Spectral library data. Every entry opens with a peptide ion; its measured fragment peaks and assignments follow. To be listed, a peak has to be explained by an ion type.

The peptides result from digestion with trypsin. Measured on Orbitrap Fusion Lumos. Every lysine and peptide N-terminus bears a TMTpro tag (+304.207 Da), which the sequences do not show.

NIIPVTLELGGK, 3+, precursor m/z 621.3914
'169.133': 4 "int. PV-CO"
'171.112': 1 "int. LG"
'187.144': 4 "int. TL-CO"
'197.128': 5 "int. PV"
'215.138': 7 "int. TL"
'243.133': 4 "int. LE"
'280.165': 28 "int. PVT-H2O"
'298.175': 13 "int. PVT"
'305.213': 3 "whole tag"
'344.181': 4 "int. TLE"
'411.259': 2 "int. IPVT"
'419.256': 11 "b1"
'451.319': 8 "y1"
'504.345': 5 "a2"
'508.340': 24 "y2"
'532.340': 40 "b2"
'540.301': 6 "int. PVTLE"
'565.361': 67 "y3"
'617.428': 5 "a3"
'645.424': 100 "b3"
'678.445': 18 "y4"
'789.479': 2 "y5-H2O"
'807.486': 6 "y5"
'813.550': 2 "a5"
'841.544': 11 "b5"
'920.574': 1 "y6"
'924.580': 13 "b6-H2O"
'942.591': 8 "b6"
'1184.723': 2 "b8"
P(correct): 0.99